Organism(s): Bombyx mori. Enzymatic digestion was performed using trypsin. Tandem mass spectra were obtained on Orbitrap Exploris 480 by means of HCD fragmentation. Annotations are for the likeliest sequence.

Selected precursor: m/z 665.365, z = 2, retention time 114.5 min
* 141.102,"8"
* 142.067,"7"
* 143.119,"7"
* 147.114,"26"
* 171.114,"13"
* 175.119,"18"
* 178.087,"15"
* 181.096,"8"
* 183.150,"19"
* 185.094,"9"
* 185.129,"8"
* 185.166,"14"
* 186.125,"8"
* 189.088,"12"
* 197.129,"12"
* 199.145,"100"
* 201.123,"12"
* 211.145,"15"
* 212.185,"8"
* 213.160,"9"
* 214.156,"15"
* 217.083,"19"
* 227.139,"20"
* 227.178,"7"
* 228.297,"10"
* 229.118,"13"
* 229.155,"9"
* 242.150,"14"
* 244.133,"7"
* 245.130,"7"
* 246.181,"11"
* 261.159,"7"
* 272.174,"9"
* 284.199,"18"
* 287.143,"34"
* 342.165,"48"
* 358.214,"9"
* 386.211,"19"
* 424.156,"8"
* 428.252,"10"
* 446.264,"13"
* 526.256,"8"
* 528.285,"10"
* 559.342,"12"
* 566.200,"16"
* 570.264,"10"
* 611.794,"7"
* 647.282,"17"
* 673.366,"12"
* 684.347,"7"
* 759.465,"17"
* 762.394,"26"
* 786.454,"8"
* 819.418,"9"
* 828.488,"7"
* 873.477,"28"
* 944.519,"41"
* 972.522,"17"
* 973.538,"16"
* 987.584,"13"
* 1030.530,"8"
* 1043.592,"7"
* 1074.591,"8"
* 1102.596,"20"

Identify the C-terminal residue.
Arginine, i.e. R.

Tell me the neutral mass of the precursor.
Subtract 1.00728 from the m/z and multiply the result by 2: 1328.715 Da.

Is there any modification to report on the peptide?
Yes. Modification(s): acetylation on the N-terminus.

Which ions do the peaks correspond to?
y9 (944.519), b2 (287.143), y8 (873.477), b3 (386.211), y1 (175.119), y6 (673.366), y2 (272.174), a3 (358.214), y7 (786.454), y10 (1043.592)

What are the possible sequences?
[+42.0106]-MLVASLNSLSPR
Probability: 0.99
Next best: -

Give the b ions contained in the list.
b2 and b3.

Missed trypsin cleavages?
No, none.